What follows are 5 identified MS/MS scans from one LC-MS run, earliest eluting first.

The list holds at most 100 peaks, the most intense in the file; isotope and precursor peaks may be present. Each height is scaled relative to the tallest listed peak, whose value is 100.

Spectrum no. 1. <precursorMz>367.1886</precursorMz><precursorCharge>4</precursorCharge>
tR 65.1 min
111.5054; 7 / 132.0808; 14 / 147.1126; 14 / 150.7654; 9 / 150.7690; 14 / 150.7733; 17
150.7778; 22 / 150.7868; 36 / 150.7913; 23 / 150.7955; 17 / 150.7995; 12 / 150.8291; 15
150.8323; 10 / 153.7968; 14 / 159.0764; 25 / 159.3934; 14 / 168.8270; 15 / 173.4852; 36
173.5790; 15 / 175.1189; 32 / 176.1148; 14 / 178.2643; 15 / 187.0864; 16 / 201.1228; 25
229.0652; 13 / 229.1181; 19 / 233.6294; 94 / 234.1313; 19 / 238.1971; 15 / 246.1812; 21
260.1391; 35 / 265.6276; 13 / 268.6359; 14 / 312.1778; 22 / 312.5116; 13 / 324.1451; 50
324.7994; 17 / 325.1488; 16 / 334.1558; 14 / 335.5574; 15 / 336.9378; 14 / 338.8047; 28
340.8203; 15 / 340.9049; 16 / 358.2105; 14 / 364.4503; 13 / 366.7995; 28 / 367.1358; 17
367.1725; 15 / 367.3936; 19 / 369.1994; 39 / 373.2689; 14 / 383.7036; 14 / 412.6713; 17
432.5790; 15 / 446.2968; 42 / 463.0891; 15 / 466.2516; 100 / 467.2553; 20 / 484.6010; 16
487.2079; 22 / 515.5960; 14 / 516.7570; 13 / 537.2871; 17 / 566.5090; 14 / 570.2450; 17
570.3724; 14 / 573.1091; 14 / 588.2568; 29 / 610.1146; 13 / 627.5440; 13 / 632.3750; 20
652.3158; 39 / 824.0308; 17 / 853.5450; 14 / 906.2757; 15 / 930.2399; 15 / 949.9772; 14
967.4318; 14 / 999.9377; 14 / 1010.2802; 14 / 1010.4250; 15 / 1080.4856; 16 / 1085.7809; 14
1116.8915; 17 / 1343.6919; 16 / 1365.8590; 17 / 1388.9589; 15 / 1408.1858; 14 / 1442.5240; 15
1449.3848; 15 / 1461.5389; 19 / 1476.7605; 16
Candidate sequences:
* WHYTIIDAPGHR (prob. 0.99)
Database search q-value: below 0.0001
Peak annotations:
- y1, 175.1189
- y4++, 233.6294
- y4++ iso1, 234.1313
- y2, 312.1778
- b2, 324.1451
- b2 iso1, 325.1488
- y3, 369.1994
- y4, 466.2516
- y4 iso1, 467.2553
- b3, 487.2079
- y5, 537.2871
- b4-H2O, 570.2450
- b4, 588.2568
- y6, 652.3158

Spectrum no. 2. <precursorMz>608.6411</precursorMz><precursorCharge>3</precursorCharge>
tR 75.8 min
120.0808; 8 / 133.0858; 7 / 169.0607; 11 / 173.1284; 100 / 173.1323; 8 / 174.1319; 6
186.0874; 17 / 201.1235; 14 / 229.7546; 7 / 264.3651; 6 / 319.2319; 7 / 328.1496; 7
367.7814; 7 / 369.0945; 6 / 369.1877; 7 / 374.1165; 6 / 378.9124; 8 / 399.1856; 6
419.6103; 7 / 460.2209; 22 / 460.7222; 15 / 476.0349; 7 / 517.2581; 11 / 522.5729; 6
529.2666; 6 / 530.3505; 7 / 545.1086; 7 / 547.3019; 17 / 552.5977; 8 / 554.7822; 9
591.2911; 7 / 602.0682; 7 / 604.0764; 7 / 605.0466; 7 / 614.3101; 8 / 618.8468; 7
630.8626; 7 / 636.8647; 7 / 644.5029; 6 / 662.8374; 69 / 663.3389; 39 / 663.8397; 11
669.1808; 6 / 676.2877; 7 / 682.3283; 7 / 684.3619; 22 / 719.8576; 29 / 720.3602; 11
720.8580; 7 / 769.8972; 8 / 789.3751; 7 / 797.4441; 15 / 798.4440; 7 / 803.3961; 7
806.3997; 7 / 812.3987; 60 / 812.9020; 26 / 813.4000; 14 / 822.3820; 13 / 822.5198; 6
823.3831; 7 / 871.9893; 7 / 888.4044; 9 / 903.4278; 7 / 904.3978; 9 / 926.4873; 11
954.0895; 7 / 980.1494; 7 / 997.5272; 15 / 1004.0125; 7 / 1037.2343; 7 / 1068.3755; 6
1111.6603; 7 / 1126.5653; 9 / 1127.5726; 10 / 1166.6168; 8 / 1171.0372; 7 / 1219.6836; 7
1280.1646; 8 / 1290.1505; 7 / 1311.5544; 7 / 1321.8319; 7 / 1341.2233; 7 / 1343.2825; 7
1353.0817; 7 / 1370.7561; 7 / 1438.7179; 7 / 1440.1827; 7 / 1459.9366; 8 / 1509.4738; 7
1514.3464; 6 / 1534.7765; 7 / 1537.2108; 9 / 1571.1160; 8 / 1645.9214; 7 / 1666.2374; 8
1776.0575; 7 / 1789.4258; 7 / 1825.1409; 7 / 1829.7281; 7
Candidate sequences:
* SLGQNPTEAELHQMIR (prob. 0.99)
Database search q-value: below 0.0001
Protein's organism: Chlamydomonas reinhardtii
Peak annotations:
- a2, 173.1284
- a2 iso1, 174.1319
- b2, 201.1235
- int. PTE, 328.1496
- int. PTEA, 399.1856
- y4, 547.3019
- y9-H2O++, 554.7822
- y10++, 614.3101
- y11++, 662.8374
- y11++ iso1, 663.3389
- y11++ iso2, 663.8397
- y5, 684.3619
- y12++, 719.8576
- y12++ iso1, 720.3602
- y12++ iso2, 720.8580
- y6, 797.4441
- y6 iso1, 798.4440
- y14-H2O++, 803.3961
- y14++, 812.3987
- y14++ iso1, 812.9020
- y14++ iso2, 813.4000
- y7, 926.4873
- y8, 997.5272
- y9, 1126.5653
- y9 iso1, 1127.5726
- y12, 1438.7179

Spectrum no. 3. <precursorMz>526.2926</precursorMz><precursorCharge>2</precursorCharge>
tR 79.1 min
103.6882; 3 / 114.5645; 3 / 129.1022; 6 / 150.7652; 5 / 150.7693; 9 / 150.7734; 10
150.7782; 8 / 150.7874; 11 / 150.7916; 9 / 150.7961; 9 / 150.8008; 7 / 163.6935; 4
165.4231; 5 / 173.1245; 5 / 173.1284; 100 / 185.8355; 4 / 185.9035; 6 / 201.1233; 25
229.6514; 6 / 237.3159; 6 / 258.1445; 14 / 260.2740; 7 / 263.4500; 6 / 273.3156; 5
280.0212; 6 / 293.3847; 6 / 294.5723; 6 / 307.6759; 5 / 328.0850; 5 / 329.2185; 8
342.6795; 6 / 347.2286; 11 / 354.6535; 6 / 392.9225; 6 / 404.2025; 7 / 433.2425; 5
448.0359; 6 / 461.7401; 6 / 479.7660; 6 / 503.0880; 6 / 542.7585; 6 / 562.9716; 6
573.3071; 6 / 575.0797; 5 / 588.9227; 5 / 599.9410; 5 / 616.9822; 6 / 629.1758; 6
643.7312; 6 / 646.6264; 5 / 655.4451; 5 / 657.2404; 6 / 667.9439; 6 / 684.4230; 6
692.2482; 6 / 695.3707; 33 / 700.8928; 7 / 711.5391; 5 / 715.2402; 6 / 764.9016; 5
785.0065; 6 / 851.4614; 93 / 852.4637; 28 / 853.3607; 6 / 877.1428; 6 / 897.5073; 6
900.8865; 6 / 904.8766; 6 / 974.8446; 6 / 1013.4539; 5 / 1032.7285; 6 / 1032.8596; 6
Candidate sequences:
* SLGVSNFSLK (prob. 0.90)
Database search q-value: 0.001
Protein's organism: Chlamydomonas reinhardtii
Peak annotations:
- y1-H2O, 129.1022
- a2, 173.1284
- b2, 201.1233
- b3, 258.1445
- y3-H2O, 329.2185
- y3, 347.2286
- y6, 695.3707
- y8, 851.4614
- y8 iso1, 852.4637

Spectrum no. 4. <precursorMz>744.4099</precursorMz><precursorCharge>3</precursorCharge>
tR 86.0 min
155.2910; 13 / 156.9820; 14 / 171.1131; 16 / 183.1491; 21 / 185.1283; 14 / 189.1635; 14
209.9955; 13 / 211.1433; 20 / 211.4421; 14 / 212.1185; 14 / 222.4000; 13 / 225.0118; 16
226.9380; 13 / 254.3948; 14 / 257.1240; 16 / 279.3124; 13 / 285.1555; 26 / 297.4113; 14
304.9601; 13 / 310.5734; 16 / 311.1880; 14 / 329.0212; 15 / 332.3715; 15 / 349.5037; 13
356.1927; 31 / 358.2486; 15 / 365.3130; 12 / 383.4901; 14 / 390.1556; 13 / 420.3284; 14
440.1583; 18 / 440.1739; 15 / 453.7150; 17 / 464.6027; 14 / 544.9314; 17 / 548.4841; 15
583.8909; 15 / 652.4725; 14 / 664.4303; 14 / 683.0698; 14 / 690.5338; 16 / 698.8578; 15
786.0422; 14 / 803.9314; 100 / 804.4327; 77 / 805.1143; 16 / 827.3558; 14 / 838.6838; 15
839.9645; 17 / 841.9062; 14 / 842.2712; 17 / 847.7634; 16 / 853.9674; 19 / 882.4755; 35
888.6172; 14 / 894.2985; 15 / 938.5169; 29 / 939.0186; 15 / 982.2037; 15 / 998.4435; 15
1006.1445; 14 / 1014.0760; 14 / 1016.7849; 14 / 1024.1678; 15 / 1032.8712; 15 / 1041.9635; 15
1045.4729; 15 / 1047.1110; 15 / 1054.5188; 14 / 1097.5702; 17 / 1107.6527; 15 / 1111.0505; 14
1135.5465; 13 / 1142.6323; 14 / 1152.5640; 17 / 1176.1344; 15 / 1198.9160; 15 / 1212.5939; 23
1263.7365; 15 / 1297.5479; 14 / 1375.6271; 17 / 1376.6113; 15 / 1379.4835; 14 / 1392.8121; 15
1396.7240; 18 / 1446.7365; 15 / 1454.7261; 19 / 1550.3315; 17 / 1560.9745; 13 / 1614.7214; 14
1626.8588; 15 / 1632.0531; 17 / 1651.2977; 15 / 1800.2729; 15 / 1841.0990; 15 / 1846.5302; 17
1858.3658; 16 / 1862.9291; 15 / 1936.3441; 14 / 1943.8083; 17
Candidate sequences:
* VANALGVPIIADGGVQNSGHITK (prob. 0.90)
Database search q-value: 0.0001
Protein's organism: Chlamydomonas reinhardtii
Peak annotations:
- b2, 171.1131
- b3, 285.1555
- b4, 356.1927
- y14++, 698.8578
- y16++, 803.9314
- y16++ iso1, 804.4327
- y19++, 938.5169
- y19++ iso1, 939.0186
- y11, 1097.5702
- y12, 1212.5939
- y14, 1396.7240

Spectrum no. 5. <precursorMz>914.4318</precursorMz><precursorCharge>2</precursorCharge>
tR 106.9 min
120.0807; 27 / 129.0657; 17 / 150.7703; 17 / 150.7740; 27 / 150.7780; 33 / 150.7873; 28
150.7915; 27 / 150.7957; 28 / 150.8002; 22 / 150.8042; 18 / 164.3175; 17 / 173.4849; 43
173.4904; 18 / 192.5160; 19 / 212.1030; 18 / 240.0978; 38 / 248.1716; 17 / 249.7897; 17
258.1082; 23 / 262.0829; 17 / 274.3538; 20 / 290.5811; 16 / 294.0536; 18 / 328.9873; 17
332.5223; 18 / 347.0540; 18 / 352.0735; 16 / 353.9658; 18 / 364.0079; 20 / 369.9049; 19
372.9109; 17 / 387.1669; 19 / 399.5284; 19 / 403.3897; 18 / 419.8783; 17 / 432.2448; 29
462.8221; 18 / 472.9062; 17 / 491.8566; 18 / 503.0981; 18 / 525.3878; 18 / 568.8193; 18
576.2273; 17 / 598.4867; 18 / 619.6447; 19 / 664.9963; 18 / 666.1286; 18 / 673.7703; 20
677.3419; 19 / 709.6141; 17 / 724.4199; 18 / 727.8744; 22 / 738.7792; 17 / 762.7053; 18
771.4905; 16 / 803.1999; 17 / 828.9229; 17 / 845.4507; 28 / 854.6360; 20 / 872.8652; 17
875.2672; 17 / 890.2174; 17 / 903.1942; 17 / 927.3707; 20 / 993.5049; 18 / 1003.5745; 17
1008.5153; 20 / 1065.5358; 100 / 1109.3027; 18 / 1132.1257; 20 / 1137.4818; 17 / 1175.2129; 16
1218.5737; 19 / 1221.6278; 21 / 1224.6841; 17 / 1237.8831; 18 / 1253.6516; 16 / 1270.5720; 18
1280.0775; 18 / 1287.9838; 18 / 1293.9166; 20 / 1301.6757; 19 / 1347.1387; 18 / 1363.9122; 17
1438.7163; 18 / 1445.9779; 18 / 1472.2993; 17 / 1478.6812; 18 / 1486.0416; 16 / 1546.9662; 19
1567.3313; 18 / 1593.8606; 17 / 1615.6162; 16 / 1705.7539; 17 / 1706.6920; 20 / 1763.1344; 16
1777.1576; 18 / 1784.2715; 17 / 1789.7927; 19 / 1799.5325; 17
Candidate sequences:
* EQFSDGVGYNWIDGLK (prob. 0.90)
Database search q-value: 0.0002
Protein's organism: Chlamydomonas reinhardtii
Peak annotations:
- imm F, 120.0807
- b2-H2O, 240.0978
- b2, 258.1082
- b3-H2O, 387.1669
- y4, 432.2448
- y7, 845.4507
- y8, 1008.5153
- y9, 1065.5358
- y11, 1221.6278

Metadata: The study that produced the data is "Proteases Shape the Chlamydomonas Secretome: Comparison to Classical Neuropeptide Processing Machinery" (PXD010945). Source organism: Chlamydomonas reinhardtii. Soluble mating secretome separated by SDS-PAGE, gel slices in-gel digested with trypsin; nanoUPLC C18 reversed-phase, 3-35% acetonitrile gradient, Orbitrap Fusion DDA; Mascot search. Conditions of this sample: material: soluble secretome of mating gametes; extract: SDS-PAGE gel slice, tryptic digest. Protein cleavage by trypsin. Which instrument? Orbitrap Fusion.